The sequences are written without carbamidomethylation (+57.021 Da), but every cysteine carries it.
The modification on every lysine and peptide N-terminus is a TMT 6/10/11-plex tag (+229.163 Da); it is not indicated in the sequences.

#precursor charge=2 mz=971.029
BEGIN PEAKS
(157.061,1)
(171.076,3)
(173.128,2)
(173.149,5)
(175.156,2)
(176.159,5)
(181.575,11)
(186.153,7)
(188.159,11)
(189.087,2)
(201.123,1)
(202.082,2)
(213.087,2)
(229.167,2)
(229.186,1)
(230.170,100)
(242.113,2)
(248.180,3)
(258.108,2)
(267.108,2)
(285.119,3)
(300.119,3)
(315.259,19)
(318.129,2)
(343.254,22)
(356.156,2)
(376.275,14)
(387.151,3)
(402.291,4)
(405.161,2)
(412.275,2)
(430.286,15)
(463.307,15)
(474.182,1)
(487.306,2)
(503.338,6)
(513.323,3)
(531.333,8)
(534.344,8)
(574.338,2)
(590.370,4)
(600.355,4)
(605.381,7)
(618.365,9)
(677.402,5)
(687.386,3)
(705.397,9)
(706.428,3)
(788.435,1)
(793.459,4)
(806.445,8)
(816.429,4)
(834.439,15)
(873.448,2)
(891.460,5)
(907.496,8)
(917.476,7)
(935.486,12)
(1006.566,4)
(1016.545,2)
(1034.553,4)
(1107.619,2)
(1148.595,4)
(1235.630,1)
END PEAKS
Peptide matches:
  LSTSSETVNSTAASK: 0.99
Modifications: only the fixed ones | Monoisotopic mass: 1940.0468 Da | Matched intensity: 82% | Bonds covered: 14 of 14 | From protein: Neuronal tyrosine-phosphorylated phosphoinositide-3-kinase adapter 2 (Nyap2, Q8BM65) | Species: Mus musculus | Order taken from the database: none
Annotation:
BEGIN PEAKS
(157.061,1) = ?
(171.076,3) = int ST-H2O
(173.128,2) = int TV-CO
(173.149,5) = ?
(175.156,2) = ?
(176.159,5) = ?
(181.575,11) = ?
(186.153,7) = ?
(188.159,11) = ?
(189.087,2) = int ST
(201.123,1) = int TV
(202.082,2) = int NS
(213.087,2) = ?
(229.167,2) = ?
(229.186,1) = ?
(230.170,100) = tag ion
(242.113,2) = ?
(248.180,3) = ?
(258.108,2) = ?
(267.108,2) = ?
(285.119,3) = ?
(300.119,3) = int SET-H2O
(315.259,19) = a1
(318.129,2) = int SET
(343.254,22) = b1
(356.156,2) = ?
(376.275,14) = y1
(387.151,3) = ?
(402.291,4) = a2
(405.161,2) = int TSSE
(412.275,2) = b2-H2O
(430.286,15) = b2
(463.307,15) = y2
(474.182,1) = ?
(487.306,2) = ?
(503.338,6) = a3
(513.323,3) = b3-H2O
(531.333,8) = b3
(534.344,8) = y3
(574.338,2) = ?
(590.370,4) = a4
(600.355,4) = b4-H2O
(605.381,7) = y4
(618.365,9) = b4
(677.402,5) = a5
(687.386,3) = b5-H2O
(705.397,9) = b5
(706.428,3) = y5
(788.435,1) = ?
(793.459,4) = y6
(806.445,8) = a6
(816.429,4) = b6-H2O
(834.439,15) = b6
(873.448,2) = ?
(891.460,5) = ?
(907.496,8) = y7
(917.476,7) = b7-H2O
(935.486,12) = b7
(1006.566,4) = y8
(1016.545,2) = b8-H2O
(1034.553,4) = b8
(1107.619,2) = y9
(1148.595,4) = b9
(1235.630,1) = b10
END PEAKS

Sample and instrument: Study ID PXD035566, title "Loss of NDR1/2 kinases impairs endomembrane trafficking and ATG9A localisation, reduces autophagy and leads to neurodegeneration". The sample was taken from Mus musculus. The study asks how loss of the kinases NDR1 and NDR2 in neurons affects brain proteostasis, endocytosis and autophagy. Hippocampi from five neuron-specific Ndr1/2 double knockout mice and five control littermates at postnatal day 20 were TMT 10-plex labelled and analysed for total proteome and phosphoproteome. Only two runs are deposited: one high-pH fraction of the total proteome acquired with two fragmentation methods. Conditions of this sample: strain: C57BL/6J background; material: hippocampus; time: postnatal day 20; extract: total proteome (phospho-enrichment flow-through), high-pH reversed-phase fraction; tmt mix: 5 control and 5 Ndr1/2 double knockout hippocampi; fraction: high-pH fraction 4. Protein digestion was performed with trypsin. These are HCD spectra acquired on Orbitrap Eclipse.